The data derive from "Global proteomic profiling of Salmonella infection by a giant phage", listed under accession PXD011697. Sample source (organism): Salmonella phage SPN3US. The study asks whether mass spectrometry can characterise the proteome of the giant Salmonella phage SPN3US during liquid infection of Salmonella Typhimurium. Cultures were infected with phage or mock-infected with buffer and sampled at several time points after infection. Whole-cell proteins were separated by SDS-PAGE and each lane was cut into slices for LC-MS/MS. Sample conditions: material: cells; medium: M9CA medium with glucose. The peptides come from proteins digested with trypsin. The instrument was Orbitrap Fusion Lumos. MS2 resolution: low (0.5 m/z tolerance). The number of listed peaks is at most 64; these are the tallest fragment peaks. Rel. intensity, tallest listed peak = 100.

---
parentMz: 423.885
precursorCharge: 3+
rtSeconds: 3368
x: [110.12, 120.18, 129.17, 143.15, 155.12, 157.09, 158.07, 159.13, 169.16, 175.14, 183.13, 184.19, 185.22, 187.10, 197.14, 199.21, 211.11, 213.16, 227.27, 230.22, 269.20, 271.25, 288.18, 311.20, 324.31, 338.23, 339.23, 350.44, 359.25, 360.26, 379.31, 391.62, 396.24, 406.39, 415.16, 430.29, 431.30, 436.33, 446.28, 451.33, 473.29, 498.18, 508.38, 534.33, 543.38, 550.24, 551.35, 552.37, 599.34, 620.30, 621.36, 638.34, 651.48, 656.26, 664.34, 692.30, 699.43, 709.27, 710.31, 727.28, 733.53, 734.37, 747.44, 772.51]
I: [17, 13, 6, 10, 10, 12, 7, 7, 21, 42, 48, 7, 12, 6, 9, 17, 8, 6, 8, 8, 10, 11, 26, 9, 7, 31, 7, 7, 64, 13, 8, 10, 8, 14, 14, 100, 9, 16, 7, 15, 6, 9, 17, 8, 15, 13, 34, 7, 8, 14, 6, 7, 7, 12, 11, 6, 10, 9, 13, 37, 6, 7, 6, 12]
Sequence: DNMHTGALAALR (prob. 0.99)
Chemical formula: C52H88N18O17S; Calculated mass: 1268.6296 Da; Share of listed intensity explained: 44%; Bond coverage: 9 of 11; Protein match: Uncharacterized protein (SPN3US_0039, G5DED2); Protein positions: 280-291; Order not fixed by the main ion series: D1-N2, M3-H4
Peak identities:
110.12  Imm-H
157.09  y1-H2O
175.14  y1
213.16  b2-NH3
230.22  b2
288.18  y2
359.25  y3
360.26  y3 13C
430.29  y4
431.30  y4 13C
446.28  y9-H2O 2+
498.18  b4
543.38  y5
599.34  b5
638.34  b6-H2O
656.26  b6
709.27  b7-H2O
727.28  b7
772.51  y8